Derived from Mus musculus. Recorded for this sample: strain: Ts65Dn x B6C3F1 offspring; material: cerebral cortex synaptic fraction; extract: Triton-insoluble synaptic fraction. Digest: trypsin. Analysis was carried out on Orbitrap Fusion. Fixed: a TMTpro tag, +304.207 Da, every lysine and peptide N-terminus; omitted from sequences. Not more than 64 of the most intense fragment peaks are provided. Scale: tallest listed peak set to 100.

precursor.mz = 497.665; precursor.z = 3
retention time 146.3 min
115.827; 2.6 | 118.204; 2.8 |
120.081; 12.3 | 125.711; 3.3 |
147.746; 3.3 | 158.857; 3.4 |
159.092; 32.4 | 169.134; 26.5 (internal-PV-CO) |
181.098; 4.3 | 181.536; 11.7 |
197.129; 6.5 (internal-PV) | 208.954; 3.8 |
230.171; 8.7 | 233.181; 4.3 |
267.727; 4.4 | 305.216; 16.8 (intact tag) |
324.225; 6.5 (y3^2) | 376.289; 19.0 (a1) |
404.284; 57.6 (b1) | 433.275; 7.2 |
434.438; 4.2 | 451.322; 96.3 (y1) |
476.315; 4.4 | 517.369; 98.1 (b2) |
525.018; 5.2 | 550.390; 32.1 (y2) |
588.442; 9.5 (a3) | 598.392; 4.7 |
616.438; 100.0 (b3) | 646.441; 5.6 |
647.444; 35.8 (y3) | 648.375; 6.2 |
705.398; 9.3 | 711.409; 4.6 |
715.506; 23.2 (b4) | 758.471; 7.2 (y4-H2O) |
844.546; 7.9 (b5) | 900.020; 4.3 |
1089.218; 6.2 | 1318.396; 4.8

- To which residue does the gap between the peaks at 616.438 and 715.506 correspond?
  Gap: 99.068 | Match: valine (V) | Residue mass: 99.068

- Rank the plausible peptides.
  VLVVEPVK 99%

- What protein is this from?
  Trafficking protein particle complex subunit 14 (Trappc14, Q3UTZ3), residues 573 to 580.

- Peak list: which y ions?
  y1, y2 and y3.